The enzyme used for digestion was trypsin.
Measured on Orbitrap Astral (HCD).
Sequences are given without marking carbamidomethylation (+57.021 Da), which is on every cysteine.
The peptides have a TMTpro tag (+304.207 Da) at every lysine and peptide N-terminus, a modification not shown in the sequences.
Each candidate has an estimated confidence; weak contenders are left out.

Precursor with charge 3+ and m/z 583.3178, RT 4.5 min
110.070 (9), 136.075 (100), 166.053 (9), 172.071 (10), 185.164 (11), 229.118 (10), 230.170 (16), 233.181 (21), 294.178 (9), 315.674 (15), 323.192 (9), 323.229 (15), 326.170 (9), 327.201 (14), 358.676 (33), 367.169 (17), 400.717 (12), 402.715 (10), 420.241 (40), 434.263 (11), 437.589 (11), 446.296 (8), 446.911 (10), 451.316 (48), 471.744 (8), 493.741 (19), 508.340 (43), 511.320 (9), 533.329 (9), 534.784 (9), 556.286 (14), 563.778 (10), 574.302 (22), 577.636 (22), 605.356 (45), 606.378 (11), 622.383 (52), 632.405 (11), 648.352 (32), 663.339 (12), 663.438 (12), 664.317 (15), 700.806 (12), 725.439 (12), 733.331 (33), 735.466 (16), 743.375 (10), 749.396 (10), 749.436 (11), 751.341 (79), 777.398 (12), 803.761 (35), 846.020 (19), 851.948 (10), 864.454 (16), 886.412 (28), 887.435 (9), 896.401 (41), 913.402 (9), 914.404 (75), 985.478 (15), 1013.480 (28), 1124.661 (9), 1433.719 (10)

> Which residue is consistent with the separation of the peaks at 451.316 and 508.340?
The spacing of 57.024 matches glycine (G), whose residue mass is 57.021.

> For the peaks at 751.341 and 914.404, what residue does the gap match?
Gap 163.063: tyrosine (Y), residue mass 163.063.

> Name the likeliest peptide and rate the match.
DEDSYVINGK - 99%

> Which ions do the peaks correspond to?
- y1, 451.32
- y2, 508.34
- y3, 622.38
- y4, 735.47
- b1, 420.24
- b4, 751.34
- b5, 914.40
- b6, 1013.48
- y3-NH3, 605.36
- b4-H2O, 733.33
- b5-H2O, 896.40
- a5, 886.41
- a6, 985.48
- parent-NH3³⁺, 577.64
- int. NG, 172.07
- int. VIN, 327.20
- imm Y, 136.08

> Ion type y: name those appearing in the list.
y1, y2, y3 and y4.

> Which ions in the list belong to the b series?
b1, b4, b5 and b6.

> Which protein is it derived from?
Acyl-CoA dehydrogenase family member 11 (ACAD11, Q709F0), residues 526 to 535.

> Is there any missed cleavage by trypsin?
Zero.